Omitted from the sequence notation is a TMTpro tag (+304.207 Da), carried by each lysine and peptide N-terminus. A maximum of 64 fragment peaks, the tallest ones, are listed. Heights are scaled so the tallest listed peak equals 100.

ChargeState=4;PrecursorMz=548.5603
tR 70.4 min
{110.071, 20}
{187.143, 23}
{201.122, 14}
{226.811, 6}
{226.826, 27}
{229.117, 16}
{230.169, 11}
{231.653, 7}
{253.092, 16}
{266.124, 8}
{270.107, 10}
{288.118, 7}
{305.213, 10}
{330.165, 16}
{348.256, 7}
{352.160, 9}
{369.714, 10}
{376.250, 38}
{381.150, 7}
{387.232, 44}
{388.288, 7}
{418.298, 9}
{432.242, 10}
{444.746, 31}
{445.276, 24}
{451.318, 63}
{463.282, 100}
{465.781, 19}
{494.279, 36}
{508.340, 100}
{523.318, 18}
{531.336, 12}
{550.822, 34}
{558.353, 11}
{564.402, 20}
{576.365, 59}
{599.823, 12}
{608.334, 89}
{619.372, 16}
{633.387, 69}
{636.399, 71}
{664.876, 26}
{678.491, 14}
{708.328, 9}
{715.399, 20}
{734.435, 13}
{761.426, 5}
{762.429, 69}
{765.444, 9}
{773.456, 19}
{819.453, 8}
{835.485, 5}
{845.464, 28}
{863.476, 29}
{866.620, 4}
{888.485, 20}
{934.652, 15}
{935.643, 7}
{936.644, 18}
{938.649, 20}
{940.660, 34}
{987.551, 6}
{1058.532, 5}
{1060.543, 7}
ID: ASLGETIDIVDHQGK
Match probability: 99%
Formula: C83[13C]14H161N21[15N]4O31 | Precursor error: -0.9 ppm | Matched intensity: 78% | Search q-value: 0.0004 | Observed mass: 2190.212 Da | Order not shown by the fragments: none
Interpreted peaks: 451.318 [y1]; 508.340 [y2]; 636.399 [y3]; 773.456 [y4]; 387.232 [y4++]; 888.485 [y5]; 444.746 [y5++]; 987.551 [y6]; 494.279 [y6++]; 550.822 [y7++]; 608.334 [y8++]; 664.876 [y9++]; 715.399 [y10++]; 376.250 [b1]; 463.282 [b2]; 576.365 [b3]; 633.387 [b4]; 762.429 [b5]; 863.476 [b6]; 619.372 [y3-NH3]; 599.823 [y8-NH3++]; 445.276 [b2-H2O]; 558.353 [b3-H2O]; 845.464 [b6-H2O]; 348.256 [a1]; 734.435 [a5]; 835.485 [a6]; 201.122 [int. SL]; 229.117 [int. ID]; 253.092 [int. DH]; 266.124 [int. HQ]; 270.107 [int. GET-H2O]; 288.118 [int. GET]; 330.165 [int. TID]; 352.160 [int. VDH]; 381.150 [int. DHQ]; 110.071 [imm. H]; 305.213 [intact tag]

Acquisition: The protease here was trypsin. Data were collected on Orbitrap Fusion Lumos.